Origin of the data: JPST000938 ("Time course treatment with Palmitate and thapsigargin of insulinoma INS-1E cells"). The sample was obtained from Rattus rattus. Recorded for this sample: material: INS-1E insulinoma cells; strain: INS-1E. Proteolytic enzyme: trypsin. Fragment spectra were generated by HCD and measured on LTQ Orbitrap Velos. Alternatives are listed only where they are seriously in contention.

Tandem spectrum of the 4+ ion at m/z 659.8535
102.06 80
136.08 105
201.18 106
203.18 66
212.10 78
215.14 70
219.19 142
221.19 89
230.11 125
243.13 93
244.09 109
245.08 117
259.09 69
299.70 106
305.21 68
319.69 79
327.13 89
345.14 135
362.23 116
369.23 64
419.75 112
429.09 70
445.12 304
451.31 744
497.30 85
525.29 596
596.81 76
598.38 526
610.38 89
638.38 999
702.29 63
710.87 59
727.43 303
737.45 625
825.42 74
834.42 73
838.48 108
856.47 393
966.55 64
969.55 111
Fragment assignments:
451.31 y1
598.38 y2
299.70 y2^2+
727.43 y3
856.47 y4
969.55 y5
362.23 b1
525.29 b2
638.38 b3
737.45 b4
966.55 b6
497.30 a2
610.38 a3
212.10 int. TQ-18
215.14 int. TL
230.11 int. TQ
243.13 int. EL
244.09 int. QD
245.08 int. DE
259.09 int. EE
327.13 int. TQD-18
345.14 int. TQD
102.06 immonium E
136.08 immonium Y
305.21 cleaved tag
ID: (itraq8)-GYLVTQDELDQTLEEFK(itraq8) (prob. 0.99)
Molecular formula: C104[13C]14H186N26[15N]2O39
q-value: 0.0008
Stretches of unproven order: T5-Q6, D7-T12